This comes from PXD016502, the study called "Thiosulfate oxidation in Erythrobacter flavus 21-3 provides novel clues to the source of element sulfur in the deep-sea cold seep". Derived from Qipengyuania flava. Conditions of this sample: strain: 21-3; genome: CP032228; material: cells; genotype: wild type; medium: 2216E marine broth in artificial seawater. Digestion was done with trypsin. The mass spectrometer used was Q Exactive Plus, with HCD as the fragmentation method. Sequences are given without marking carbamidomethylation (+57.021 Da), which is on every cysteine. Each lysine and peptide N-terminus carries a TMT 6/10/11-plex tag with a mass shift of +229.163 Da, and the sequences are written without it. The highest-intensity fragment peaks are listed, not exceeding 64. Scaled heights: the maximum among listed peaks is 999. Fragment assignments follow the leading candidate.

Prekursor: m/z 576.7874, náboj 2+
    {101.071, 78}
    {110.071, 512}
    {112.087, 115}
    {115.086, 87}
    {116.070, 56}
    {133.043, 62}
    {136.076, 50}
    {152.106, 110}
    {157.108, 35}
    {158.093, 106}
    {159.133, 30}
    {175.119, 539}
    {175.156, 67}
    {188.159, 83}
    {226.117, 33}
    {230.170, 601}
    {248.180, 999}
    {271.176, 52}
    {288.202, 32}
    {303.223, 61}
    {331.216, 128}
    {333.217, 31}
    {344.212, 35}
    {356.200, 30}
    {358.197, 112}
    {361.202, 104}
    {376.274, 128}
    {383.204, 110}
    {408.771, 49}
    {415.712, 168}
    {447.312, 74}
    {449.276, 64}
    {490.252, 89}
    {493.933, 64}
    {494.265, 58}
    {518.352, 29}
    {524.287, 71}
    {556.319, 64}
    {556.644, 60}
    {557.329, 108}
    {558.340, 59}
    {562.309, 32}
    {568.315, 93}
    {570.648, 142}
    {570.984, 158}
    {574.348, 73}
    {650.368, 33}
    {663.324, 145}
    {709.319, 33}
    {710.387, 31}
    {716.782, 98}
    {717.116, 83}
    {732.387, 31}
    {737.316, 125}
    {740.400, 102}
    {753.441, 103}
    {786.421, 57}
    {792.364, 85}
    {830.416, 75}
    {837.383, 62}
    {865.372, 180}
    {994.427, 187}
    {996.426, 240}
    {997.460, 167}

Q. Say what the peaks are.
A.
y1 +R	175.119
y2 +I	288.202
y5 +SCQ	663.324
y6 +E	792.364
b2 +ME	490.252
b4 +SC	737.316
b5 +Q	865.372
y1-H2O	157.108
y1-NH3	158.093
y2-NH3	271.176
a1	333.217
a4	709.319
a5	837.383
imm(Q)	101.071
imm(R-NH3)	112.087
imm(C(cam))	133.043
tag ion	230.170

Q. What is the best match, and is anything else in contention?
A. MESCQIR
Probability correct: 95%
Alternative assignments: none found

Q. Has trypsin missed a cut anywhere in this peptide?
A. None present.

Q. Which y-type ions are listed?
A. y1, y2, y5 and y6.